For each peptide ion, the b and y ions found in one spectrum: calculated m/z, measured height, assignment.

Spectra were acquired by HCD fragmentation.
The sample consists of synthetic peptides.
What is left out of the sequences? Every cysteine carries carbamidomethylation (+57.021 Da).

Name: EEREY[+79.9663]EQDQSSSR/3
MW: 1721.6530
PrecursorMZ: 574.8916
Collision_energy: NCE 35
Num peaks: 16
175.119 13 y1
262.151 13 y2
349.183 42 y3
394.137 1 b5^2
415.194 7 b3
436.215 100 y4
458.658 1 b6^2
544.236 11 b4
564.274 51 y5
679.301 47 y6
732.791 2 y11^2
787.266 13 b5
807.359 7 y7
916.308 18 b6
1044.367 3 b7
1159.394 7 b8

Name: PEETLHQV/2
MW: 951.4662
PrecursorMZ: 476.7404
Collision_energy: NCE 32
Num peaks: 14
118.086 16 y1
227.103 100 b2
246.145 31 y2
354.172 26 b6^2
356.145 37 b3
383.204 89 y3
418.201 46 b7^2
457.193 27 b4
496.288 12 y4
570.277 28 b5
597.336 20 y5
707.336 51 b6
726.378 54 y6
855.421 81 y7

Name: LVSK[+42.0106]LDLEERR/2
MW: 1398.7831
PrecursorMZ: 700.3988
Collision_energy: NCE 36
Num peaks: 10
175.119 100 y1
213.160 41 b2
331.220 32 y2
351.698 66 y5^2
460.263 13 y3
594.323 68 y9^2
643.857 33 y10^2
702.389 44 y5
817.416 10 y6
930.500 13 y7

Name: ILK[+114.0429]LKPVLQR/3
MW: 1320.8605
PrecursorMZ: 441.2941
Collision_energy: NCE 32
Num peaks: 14
175.119 9 y1
227.175 5 b2
303.178 5 y2
306.695 12 y5^2
370.742 3 y6^2
416.262 21 y3
469.313 15 b3
515.330 13 y4
548.353 45 y8^2
582.397 4 b4
604.896 43 y9^2
612.383 100 y5
740.478 26 y6
853.562 25 y7

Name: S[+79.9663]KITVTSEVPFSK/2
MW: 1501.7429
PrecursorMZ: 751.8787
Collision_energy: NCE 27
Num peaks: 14
147.113 4 y1
234.145 12 y2
296.101 9 b2
409.185 15 b3
478.266 74 y4
577.334 11 y5
668.380 4 y12^2
706.377 6 y6
793.409 17 y7
894.457 66 y8
993.525 25 y9
1025.491 10 b9
1094.573 100 y10
1207.657 42 y11

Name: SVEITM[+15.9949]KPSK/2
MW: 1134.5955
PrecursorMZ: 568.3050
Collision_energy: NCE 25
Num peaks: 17
147.113 3 y1
187.108 61 b2
234.145 2 y2
316.150 57 b3
331.198 16 y3
410.733 9 y7^2
429.234 8 b4
459.293 7 y4
475.255 100 y8^2
524.789 10 y9^2
530.282 6 b5
606.328 11 y5
677.317 2 b6
707.376 66 y6
805.412 3 b7
820.460 52 y7
949.502 94 y8

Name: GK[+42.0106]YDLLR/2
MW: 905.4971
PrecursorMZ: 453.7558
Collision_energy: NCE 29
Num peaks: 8
175.119 8 y1
228.134 32 b2
288.203 4 y2
391.198 2 b3
401.287 17 y3
425.245 5 y6^2
516.314 23 y4
679.377 100 y5

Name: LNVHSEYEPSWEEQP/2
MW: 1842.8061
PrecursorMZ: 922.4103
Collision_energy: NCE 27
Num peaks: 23
116.071 15 y1
228.134 2 b2
244.129 7 y2
373.172 4 y3
464.262 8 b4
502.214 2 y4
535.251 3 b9^2
551.294 4 b5
578.767 2 b10^2
671.807 10 b11^2
680.336 10 b6
736.328 20 b12^2
800.849 13 b13^2
843.400 16 b7
864.879 10 b14^2
872.378 11 y7
972.442 100 b8
1069.495 5 b9
1156.527 23 b10
1342.606 16 b11
1471.649 13 b12
1600.691 13 b13
1728.750 3 b14